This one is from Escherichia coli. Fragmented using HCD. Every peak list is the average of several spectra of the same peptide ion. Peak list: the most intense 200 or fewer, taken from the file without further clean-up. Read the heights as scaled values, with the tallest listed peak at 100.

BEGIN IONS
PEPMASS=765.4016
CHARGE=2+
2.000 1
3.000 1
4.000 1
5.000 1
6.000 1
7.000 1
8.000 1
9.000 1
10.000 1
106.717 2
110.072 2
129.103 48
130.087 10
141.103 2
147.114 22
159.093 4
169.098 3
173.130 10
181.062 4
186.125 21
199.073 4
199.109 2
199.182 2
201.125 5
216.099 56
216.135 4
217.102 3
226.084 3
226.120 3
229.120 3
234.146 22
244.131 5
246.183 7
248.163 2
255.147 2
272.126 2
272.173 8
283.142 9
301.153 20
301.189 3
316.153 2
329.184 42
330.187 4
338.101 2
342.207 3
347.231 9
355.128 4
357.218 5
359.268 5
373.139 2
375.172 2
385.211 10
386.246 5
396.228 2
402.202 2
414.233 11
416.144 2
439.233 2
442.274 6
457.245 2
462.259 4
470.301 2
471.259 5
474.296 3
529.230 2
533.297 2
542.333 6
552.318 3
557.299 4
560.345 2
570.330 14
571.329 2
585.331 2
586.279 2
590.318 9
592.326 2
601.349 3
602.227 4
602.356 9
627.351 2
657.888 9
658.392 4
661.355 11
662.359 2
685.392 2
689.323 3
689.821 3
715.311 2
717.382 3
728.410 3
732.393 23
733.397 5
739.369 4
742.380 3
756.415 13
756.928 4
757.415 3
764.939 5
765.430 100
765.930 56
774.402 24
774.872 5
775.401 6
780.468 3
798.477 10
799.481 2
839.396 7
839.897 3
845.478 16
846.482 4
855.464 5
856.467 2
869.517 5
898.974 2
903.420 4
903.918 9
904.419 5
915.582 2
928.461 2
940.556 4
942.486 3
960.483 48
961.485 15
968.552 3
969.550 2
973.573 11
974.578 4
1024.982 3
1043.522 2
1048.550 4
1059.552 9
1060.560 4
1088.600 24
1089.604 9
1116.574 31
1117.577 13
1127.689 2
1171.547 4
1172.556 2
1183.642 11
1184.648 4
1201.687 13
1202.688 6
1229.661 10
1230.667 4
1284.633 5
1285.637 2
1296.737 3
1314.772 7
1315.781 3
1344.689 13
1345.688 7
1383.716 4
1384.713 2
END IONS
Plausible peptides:
#1 GKDLGVWGDQDLVK [0.99]
Formula: C68H108N18O22
Calculated mass: 1528.7886 Da
Explained intensity: 39%
Backbone bonds with an ion: 12 of 13
Protein: Putative outer membrane porin protein NmpC (nmpC, P21420)
Organism: Escherichia coli
Order not fixed by the main ion series: G1-K2
Fragment ions: 129.103: y1-H2O, 960.483: y8, 1116.574: y10, 774.402: y7, 147.114: y1, 186.125: b2, 301.153: b3, 961.485: y8 iso1, 570.330: b6, 1117.577: y10 iso1, 756.415: b7, 1344.689: y12, 414.233: b4, 130.087: y1-NH3, 385.211: int DLGV, 1229.661: y11, 283.142: b3-H2O, 1059.552: y9, 602.356: y5, 246.183: y2, 1345.688: y12 iso1, 775.401: y7 iso1, 542.333: a6, 357.218: int KDL, 386.246: a4, 359.268: y3, 471.259: b5, 1284.633: b12, 1230.667: y11 iso1, 1171.547: b11, 159.093: imm. W, 1060.560: y9 iso1, 552.318: b6-H2O, 717.382: y6, 169.098: b2-NH3, 474.296: y4, 757.415: b7 iso1, 728.410: a7, 928.461: b9, 1285.637: b12 iso1, 571.329: b6 iso1, 396.228: b4-H2O, 1172.556: b11 iso1, 585.331: y5-NH3, 416.144: int GDQD, 586.279: b11^2+